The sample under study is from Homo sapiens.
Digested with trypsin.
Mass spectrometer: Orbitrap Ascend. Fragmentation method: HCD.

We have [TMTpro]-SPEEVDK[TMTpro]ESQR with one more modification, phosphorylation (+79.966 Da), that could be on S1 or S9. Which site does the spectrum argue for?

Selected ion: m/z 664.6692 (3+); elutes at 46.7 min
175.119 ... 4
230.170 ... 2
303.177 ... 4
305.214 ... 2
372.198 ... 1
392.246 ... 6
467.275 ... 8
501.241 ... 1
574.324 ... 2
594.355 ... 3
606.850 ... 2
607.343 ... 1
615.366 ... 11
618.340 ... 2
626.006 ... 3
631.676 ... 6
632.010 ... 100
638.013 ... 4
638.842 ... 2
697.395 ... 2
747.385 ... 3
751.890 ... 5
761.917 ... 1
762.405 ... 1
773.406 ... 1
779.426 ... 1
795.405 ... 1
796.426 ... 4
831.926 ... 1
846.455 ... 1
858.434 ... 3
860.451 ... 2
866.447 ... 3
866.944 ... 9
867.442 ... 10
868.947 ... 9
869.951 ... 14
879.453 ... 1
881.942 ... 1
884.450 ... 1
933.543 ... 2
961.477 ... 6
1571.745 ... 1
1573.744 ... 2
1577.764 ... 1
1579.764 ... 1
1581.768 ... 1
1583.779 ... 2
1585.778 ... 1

Ion evidence (b1 at 392.246, b4 at 747.385 and b6 at 961.477) fits S9, not S1. The peptide is [TMTpro]-SPEEVDK[TMTpro]ES[Phospho]QR; the site is S9.

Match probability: 0.99
Ion assignments:
mz,ion
632.010,precursor-H3PO4^3+
467.275,y5-H3PO4^2+
392.246,b1
961.477,b6
751.890,y10-H3PO4^2+
303.177,y2
175.119,y1
796.426,b9-H3PO4^2+
747.385,b4
574.324,y7-H3PO4^2+
697.395,b7^2+
860.451,b10-H3PO4^2+
618.340,b3
638.842,y8-H3PO4^2+
305.214,intact tag
933.543,y5-H3PO4
761.917,b8^2+
846.455,b5
372.198,y3-H3PO4
501.241,y4-H3PO4